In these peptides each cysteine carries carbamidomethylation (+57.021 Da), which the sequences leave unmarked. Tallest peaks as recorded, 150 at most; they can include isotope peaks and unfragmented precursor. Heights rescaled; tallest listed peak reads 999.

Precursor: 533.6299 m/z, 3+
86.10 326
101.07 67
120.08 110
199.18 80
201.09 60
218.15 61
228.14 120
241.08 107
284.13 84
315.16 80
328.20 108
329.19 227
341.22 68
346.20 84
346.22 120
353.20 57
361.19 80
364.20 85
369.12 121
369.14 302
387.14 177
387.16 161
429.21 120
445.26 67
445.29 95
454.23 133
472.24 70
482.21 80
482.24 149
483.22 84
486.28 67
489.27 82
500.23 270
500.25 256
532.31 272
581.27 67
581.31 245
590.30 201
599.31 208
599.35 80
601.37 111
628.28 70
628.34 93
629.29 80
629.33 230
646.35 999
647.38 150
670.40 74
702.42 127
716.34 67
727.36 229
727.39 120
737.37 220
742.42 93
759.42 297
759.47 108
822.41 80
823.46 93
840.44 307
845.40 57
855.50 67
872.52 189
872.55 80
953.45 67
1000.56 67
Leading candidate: EEQIVQLLNSVQAK 99%
Mods: none; Calculated mass: 1597.8675 Da; Mass error: +0.2 ppm; Share of listed intensity explained: 51%; Organism: Homo sapiens; Neutral mass: 1597.868 Da; Residues whose order the peaks leave open: E1-Q3, N9-S10, V11-Q12, A13-K14
Fragment annotation:
86.10  immonium L/I
101.07  immonium Q
218.15  y2
241.08  b2-H2O
315.16  y6-NH3++
329.19  y3-NH3
341.22  internal-QIV
369.14  b3-H2O
387.16  b3
429.21  internal-NSVQ
445.29  y4
472.24  a4
483.22  b4-NH3
500.23  b4
599.31  b5
628.34  y6-H2O
629.33  y6-NH3
646.35  y6
727.36  b6
742.42  y7-NH3
759.42  y7
840.44  b7
855.50  y8-NH3
872.52  y8

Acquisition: The sample material stems from Homo sapiens. Sample details: material: induced pluripotent stem cells; strain: 32R1-P32. Protease for the digest: trypsin. Spectra were acquired on TripleTOF 5600.